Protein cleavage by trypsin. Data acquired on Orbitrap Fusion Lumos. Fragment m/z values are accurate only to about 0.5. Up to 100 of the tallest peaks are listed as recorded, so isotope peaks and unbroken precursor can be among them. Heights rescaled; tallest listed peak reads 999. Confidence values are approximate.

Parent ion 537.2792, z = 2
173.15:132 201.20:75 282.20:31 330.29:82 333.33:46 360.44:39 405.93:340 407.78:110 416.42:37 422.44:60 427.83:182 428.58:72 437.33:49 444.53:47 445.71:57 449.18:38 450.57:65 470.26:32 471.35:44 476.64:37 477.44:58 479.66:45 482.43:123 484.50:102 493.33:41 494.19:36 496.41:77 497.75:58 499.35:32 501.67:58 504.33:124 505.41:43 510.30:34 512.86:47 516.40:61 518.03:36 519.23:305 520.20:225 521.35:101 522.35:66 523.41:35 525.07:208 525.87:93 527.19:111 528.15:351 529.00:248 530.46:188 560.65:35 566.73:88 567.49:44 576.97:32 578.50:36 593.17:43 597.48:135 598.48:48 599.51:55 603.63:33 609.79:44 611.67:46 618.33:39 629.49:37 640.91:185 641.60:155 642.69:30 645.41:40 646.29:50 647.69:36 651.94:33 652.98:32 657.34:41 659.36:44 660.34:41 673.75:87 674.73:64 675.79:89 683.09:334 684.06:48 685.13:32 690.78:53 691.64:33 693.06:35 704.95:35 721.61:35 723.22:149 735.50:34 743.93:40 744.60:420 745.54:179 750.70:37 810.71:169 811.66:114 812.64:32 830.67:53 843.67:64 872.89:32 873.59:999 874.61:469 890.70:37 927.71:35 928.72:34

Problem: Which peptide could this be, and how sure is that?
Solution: SLEFTYSVK
Chance of being right: 98%
Could also be: n/a

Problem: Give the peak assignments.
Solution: 873.59 [y7] | 874.61 [y7 13C] | 744.60 [y6] | 528.15 [precursor-H2O^2+] | 745.54 [y6 13C] | 597.48 [y5] | 173.15 [a2] | 330.29 [b3] | 496.41 [y4] | 201.20 [b2] | 477.44 [b4] | 598.48 [y5 13C] | 333.33 [y3] | 578.50 [b5] | 927.71 [b8]

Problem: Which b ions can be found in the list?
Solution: b2, b3, b4, b5 and b8.